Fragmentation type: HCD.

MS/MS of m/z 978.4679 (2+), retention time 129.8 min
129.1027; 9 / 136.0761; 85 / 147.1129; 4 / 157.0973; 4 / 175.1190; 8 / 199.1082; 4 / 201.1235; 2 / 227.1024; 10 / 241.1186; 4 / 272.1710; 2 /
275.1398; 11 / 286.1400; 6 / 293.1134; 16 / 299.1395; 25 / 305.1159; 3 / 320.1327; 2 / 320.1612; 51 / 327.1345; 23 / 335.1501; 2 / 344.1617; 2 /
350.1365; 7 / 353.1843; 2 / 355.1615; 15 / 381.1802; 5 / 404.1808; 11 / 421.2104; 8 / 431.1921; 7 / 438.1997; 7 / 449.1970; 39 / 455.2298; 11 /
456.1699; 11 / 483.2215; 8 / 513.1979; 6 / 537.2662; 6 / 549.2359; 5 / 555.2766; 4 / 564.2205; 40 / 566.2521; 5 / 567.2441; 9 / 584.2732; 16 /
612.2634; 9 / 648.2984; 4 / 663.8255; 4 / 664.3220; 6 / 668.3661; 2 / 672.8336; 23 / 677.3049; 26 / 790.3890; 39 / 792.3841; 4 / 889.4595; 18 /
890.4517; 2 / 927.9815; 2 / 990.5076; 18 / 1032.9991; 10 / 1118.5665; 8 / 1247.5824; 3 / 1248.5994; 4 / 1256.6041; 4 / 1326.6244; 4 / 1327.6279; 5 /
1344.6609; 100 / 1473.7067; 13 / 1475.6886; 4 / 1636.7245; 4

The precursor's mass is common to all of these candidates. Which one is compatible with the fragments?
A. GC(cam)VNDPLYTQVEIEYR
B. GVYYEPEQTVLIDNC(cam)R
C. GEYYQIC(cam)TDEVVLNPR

(B)
For the b and y ions, the match counts are 2 for A, 16 for B and 4 for C.

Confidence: 99%
Peak identities:
mz,ion
129.1027,a2
136.0761,imm(Y)
157.0973,b2
175.1190,y1
199.1082,int(EP-CO)
201.1235,int(TV)
227.1024,int(EP)
293.1134,int(YE)
299.1395,int(YY-CO)
320.1612,b3
327.1345,int(YY)
335.1501,y2
355.1615,int(PEQ)
449.1970,y3
455.2298,a4
483.2215,b4
555.2766,int(PEQTV)
564.2205,y4
584.2732,a5
612.2634,b5
663.8255,y11-H2O 2+
664.3220,y11-NH3 2+
668.3661,int(PEQTVL)
672.8336,y11 2+
677.3049,y5
790.3890,y6
889.4595,y7
990.5076,y8
1118.5665,y9
1327.6279,y11-NH3
1344.6609,y11
1473.7067,y12